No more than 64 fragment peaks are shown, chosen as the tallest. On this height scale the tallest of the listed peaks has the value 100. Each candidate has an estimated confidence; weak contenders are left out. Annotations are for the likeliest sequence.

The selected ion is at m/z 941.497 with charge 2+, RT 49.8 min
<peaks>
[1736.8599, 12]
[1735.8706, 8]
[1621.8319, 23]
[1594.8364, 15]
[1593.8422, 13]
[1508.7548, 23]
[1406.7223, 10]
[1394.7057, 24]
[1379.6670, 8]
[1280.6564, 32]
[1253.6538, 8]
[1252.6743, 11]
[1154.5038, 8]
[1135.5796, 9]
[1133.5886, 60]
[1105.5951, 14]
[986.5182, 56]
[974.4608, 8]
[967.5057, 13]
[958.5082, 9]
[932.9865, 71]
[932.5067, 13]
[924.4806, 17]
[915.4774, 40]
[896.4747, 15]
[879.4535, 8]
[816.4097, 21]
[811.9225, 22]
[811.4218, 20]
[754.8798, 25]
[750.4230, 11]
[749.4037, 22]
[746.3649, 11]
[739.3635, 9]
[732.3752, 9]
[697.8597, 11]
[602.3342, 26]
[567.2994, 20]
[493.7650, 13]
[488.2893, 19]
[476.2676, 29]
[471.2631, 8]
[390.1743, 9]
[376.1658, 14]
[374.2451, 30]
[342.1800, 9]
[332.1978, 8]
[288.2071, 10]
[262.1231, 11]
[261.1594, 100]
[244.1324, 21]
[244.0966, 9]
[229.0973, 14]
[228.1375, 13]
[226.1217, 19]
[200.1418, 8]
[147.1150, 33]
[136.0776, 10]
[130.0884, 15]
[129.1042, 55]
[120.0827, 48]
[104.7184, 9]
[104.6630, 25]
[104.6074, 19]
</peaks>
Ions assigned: 261.1594 [y2]; 932.9865 [p-NH3++]; 1133.5886 [b10]; 986.5182 [b9]; 129.1042 [y1-H2O]; 120.0827 [imm F]; 915.4774 [b8]; 147.1150 [y1]; 1280.6564 [b11]; 374.2451 [y3]; 476.2676 [b4]; 602.3342 [y5]; 754.8798 [b13++]; 1394.7057 [b12]; 1508.7548 [b13]; 1621.8319 [b14]; 749.4037 [y6]; 811.9225 [b14++ 13C]; 244.1324 [y2-NH3]; 816.4097 [b7]; 567.2994 [b10++]; 811.4218 [b14++]; 488.2893 [y4]; 130.0884 [y1-NH3]; 896.4747 [y7]; 1594.8364 [a14 13C]; 376.1658 [internal FNN]; 229.0973 [internal NN]; 1105.5951 [a10]; 228.1375 [internal NL]; 967.5057 [y8]; 493.7650 [b9++]; 1593.8422 [a14]; 1736.8599 [b15 13C]; 746.3649 [b13-NH3++]; 262.1231 [internal FN]; 697.8597 [b12++]; 1406.7223 [y12]; 136.0776 [imm Y]; 342.1800 [internal NNL]; 244.0966 [internal NE]; 732.3752 [y6-NH3]; 471.2631 [y4-NH3]; 879.4535 [y7-NH3]; 1735.8706 [b15]; 200.1418 [internal NL-CO]
Ranking: {"YGVRPNEVAFFNNLNK": "99%"}
Mods: none | Formula: C86H128N24O24 | Calculated mass: 1880.9533 Da | Bonds covered: 10 of 15 | Cleavage: one end was not made by the enzyme

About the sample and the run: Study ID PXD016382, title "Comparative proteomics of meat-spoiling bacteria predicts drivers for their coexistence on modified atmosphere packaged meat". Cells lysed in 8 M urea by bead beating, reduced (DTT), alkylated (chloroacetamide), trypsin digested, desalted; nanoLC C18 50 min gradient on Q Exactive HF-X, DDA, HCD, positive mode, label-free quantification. Sample conditions: material: bacterial cells; medium: meat simulation medium; time: exponential growth phase. For digestion, trypsin was used. Data were collected with HCD fragmentation on Q Exactive HF-X.